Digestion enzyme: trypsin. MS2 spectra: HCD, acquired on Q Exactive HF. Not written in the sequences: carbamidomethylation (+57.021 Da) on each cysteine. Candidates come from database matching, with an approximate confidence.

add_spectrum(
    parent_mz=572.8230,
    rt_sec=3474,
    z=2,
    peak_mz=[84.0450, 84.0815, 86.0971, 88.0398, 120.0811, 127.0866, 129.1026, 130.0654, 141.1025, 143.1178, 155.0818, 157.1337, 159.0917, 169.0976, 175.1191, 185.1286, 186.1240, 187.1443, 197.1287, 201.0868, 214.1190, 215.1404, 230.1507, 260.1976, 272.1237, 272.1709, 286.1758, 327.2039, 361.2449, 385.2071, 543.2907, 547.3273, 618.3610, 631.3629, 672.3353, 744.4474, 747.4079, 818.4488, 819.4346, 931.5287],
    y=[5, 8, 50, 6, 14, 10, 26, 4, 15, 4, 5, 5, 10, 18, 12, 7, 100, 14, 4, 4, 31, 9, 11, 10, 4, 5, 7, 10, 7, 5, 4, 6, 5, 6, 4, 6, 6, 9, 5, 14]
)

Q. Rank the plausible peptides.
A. NVLAEAWTKL - 0.99

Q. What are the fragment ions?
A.
* 186.1240 = a2+
* 86.0971 = imm L/I
* 214.1190 = b2+
* 931.5287 = y8+
* 230.1507 = int. TK
* 260.1976 = y2+
* 327.2039 = b3+
* 159.0917 = imm W
* 818.4488 = y7+
* 84.0815 = imm K-NH3
* 361.2449 = y3+
* 185.1286 = int. LA
* 747.4079 = y6+
* 547.3273 = y4+
* 385.2071 = int. LAEA
* 84.0450 = imm E-H2O
* 157.1337 = int. LA-CO
* 618.3610 = y5+
* 272.1237 = int. AEA
* 201.0868 = int. AE

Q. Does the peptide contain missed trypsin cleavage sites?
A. Yes: after K9 (1 in all).